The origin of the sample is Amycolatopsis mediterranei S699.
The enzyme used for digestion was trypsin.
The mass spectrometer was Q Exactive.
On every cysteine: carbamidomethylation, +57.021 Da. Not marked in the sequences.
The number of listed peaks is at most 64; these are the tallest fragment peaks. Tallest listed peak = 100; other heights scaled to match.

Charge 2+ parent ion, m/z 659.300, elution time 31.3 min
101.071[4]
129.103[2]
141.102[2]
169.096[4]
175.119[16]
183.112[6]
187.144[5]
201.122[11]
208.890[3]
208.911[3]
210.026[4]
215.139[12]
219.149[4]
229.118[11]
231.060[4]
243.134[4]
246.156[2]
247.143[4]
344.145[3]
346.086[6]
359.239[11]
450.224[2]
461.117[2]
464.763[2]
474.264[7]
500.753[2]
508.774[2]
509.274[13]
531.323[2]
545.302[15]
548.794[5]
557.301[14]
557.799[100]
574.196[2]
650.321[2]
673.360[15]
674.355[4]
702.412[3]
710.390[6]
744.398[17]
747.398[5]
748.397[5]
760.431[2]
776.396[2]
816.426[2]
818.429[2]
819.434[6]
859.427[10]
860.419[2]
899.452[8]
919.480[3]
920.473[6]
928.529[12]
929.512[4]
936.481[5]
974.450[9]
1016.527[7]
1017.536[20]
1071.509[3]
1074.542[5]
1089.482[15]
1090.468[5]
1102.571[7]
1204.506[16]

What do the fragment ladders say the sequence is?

With m/z 659.300 and charge 2+, the precursor has a neutral mass of 1316.585 Da.

For the y series, read from the C-terminus and start from water plus a proton (19.018):
y1 175.119: +156.101 = R
y3 359.239: +184.120 = a gap that could be A + L/I
y4 474.264: +115.025 = D
y5 545.302: +71.038 = A
y6 673.360: +128.058 = Q
y7 744.398: +71.038 = A
y8 859.427: +115.029 = D
y9 974.450: +115.023 = D
y10 1089.482: +115.032 = D
y11 1204.506: +115.024 = D
Spacing between the final y ion and MH+: 113.09 = L/I

The b ions, taken from the N-terminus, build up from a proton (1.007):
b2 229.118: +228.111 = a gap that could be D + L/I, or E + V, or M + P
b3 344.145: +115.027 = D
b5 574.196: +230.051 = possibly D + D

These singly charged ions give only part of the sequence: LDDDDAQAD[gap 184.120]R. L stands for leucine or isoleucine, which have the same mass.

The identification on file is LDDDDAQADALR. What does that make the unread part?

184.120: AL, 184.121 by calculation
Total: 1316.584 Da calculated, 1316.585 Da from the precursor.

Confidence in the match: 99%
Peaks accounted for:
- 101.071: Q immonium
- 175.119: y1
- 201.122: a2
- 229.118: b2
- 344.145: b3
- 346.086: internal-DDD
- 359.239: y3
- 461.117: internal-DDDD
- 474.264: y4
- 545.302: y5
- 574.196: b5
- 673.360: y6
- 744.398: y7
- 859.427: y8
- 974.450: y9
- 1089.482: y10
- 1204.506: y11
Apparently also in the isolation window: SDPPTASEIATAR, charge 2, m/z 658.33; its peaks: y2 246.156, y5 531.323, y7 747.398, y8 818.429, y9 919.480